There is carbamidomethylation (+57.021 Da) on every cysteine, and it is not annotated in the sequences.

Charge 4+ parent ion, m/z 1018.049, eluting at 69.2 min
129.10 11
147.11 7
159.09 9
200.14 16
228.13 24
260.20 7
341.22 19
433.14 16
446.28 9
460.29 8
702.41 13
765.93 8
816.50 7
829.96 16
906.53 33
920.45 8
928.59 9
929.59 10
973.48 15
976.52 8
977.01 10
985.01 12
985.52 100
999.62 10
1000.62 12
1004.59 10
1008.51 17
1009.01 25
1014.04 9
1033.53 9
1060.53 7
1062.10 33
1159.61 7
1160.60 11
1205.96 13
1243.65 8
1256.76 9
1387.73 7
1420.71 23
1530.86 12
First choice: NILLHQLQSARPVILDPVDPTNNVSGDKICWQWLK selected as M+1
Assignment confidence: 0.90
Alternative assignments: none in contention
Chemical formula: C183H291N51O52S
Calculated mass: 4067.1415 Da
Backbone bonds with an ion: 11 of 34
Observed mass: 4068.167 Da (M+1 peak)
Identified fragments: y1-H2O = 129.10, y1 = 147.11, Imm-W = 159.09, a2 = 200.14, b2 = 228.13, y2 = 260.20, b3 = 341.22, y3 = 446.28, b16^2 = 906.53, y6 = 920.45, y16^2 = 973.48, b18^2 = 1004.59, y7 = 1033.53, b19^2 = 1062.10, y11 = 1420.71

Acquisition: Origin (species): Homo sapiens. Sample details: clinical group: histologically normal; time: adult; material: natural killer cells; extract: basic reversed-phase peptide fractionation; method: basic reversed-phase fractionation, LTQ Orbitrap Elite; fraction: 04. The protein sample was treated with trypsin for digestion. Precursor fragmentation: HCD.